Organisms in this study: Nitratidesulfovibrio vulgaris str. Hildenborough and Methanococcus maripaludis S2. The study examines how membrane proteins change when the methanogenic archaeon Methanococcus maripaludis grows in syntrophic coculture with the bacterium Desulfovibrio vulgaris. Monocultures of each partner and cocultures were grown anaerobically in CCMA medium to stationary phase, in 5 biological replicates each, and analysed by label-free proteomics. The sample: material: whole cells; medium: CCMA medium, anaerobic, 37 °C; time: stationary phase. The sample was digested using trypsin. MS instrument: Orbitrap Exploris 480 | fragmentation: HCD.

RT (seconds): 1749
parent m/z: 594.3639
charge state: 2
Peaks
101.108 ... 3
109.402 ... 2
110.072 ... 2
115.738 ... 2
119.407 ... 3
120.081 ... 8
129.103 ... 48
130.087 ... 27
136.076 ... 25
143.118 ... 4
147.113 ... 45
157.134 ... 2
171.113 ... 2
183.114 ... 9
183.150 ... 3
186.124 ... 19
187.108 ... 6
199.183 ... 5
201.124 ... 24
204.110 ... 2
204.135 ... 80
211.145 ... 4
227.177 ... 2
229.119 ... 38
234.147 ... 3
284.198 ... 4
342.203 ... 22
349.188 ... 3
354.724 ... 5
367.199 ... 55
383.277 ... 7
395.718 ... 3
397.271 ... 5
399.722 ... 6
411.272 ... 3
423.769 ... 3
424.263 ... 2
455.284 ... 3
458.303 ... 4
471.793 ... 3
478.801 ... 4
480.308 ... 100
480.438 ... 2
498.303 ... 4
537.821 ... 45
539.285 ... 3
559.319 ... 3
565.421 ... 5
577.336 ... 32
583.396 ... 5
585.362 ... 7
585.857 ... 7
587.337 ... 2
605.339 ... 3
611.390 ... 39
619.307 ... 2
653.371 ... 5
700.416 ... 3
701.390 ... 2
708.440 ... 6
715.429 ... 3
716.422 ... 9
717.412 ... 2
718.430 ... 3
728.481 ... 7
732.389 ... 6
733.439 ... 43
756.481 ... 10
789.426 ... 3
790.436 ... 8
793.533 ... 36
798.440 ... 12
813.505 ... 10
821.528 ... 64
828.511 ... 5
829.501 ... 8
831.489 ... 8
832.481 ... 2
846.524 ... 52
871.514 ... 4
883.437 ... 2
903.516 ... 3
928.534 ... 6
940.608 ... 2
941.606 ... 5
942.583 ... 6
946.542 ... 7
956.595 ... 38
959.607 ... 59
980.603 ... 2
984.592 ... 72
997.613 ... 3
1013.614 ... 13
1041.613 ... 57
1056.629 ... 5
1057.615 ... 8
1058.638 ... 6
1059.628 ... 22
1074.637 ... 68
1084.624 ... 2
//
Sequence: LDLLRPIYGK
Conf.: near certain
Theoretical neutral mass: 1186.7074 Da; Precursor mass error: +4.9 ppm; Intensity explained: 82%; Backbone bonds with an ion: 9 of 9; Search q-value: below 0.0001; Protein's organism: Nitratidesulfovibrio vulgaris; Observed mass: 1186.713 Da
Identified fragments: 101.108 imm K, 129.103 y(1)-H2O, 130.087 y(1)-NH3, 136.076 imm Y, 147.113 y(1), 183.150 internal PI-CO, 186.124 y(2)-H2O, 187.108 y(2)-NH3, 199.183 internal LL-CO, 201.124 a(2), 204.135 y(2), 211.145 internal PI, 227.177 internal LL, 229.119 b(2), 342.203 b(3), 349.188 y(3)-H2O, 354.724 b(6)(2+), 367.199 y(3), 383.277 internal LLR, 411.272 b(7)(2+), 423.769 y(7)(2+), 455.284 b(4), 471.793 y(8)-NH3(2+), 480.308 y(8)(2+), 498.303 internal DLLR, 537.821 y(9)(2+), 577.336 y(5), 583.396 a(5), 585.362 precursor-H2O(2+), 611.390 b(5), 708.440 b(6), 733.439 y(6), 793.533 a(7), 821.528 b(7), 829.501 y(7)-NH3, 846.524 y(7), 942.583 y(8)-NH3, 956.595 a(8), 959.607 y(8), 984.592 b(8), 1013.614 a(9), 1041.613 b(9), 1056.629 y(9)-H2O, 1057.615 y(9)-NH3, 1074.637 y(9)